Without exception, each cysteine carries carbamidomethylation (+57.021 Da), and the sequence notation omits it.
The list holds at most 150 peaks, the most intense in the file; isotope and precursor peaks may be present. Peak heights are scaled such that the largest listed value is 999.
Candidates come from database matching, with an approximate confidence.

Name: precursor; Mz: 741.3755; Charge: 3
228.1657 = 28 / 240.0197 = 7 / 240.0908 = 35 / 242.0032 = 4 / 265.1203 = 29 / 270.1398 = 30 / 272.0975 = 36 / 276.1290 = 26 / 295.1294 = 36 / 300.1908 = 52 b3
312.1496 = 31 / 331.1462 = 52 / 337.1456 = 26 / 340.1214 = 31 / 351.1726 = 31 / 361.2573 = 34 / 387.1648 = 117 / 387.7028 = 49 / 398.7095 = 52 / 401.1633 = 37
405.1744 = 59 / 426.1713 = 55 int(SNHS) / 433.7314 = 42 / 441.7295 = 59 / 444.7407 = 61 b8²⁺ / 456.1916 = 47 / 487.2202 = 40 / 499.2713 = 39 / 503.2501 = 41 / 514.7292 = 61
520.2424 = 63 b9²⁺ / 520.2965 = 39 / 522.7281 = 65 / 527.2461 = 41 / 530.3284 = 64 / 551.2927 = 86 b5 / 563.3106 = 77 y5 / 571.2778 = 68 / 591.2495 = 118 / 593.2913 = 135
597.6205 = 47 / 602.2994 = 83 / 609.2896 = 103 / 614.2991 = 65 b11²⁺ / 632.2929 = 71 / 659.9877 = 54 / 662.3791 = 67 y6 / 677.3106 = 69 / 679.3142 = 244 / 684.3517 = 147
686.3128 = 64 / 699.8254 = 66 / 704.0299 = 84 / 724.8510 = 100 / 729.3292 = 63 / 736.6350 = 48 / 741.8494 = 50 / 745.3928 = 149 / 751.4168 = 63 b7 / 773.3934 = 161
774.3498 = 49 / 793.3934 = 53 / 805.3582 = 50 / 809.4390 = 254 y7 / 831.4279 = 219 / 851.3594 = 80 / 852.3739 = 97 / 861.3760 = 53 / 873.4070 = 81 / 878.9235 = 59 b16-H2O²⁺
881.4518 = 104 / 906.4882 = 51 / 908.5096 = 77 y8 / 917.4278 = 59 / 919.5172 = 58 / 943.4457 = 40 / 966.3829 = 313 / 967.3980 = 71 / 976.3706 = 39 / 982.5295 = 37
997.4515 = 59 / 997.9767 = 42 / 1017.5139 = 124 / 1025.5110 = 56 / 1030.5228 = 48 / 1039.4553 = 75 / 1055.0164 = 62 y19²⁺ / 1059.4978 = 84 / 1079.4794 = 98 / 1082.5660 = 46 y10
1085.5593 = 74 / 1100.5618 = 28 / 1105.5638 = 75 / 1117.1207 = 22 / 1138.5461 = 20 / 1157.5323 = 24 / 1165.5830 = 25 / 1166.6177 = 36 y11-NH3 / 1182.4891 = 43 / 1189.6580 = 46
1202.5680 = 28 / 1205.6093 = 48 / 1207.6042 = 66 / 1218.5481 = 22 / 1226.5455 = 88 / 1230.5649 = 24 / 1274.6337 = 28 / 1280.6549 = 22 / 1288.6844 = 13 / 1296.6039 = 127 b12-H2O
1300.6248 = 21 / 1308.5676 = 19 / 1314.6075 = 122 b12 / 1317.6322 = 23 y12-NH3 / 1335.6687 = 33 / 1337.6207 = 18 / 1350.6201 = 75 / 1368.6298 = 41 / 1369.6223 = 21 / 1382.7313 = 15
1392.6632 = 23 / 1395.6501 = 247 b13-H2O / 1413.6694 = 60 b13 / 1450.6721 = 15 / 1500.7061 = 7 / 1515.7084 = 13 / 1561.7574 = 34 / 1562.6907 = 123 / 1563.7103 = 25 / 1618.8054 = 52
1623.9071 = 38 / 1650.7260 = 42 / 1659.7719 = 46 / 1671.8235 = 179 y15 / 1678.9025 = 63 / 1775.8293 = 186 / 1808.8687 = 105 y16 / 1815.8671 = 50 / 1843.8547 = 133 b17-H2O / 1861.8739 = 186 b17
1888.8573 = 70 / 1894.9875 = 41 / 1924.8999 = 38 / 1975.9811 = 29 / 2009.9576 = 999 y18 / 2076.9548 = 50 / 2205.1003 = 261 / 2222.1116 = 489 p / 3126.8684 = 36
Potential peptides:
#1 LVSNHSLHETSSVFVDSLTK with a sodium ion in place of a proton (+21.982 Da) (unlocalised) 90%
Source protein: Filamin-A (Flna, Q8BTM8); Taxon: Mus musculus

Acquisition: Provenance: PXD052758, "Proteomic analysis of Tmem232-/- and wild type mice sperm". The sample is from Mus musculus. Experimental condition: material: sperm from caudal epididymis; time: 8 weeks old; multiplexed genotypes: Tmem232 knockout and wild type. Protein cleavage by trypsin. The spectra were recorded on timsTOF Pro. These are deconvoluted peaks, so an ion of higher charge, the precursor included, can appear at its 1+ m/z.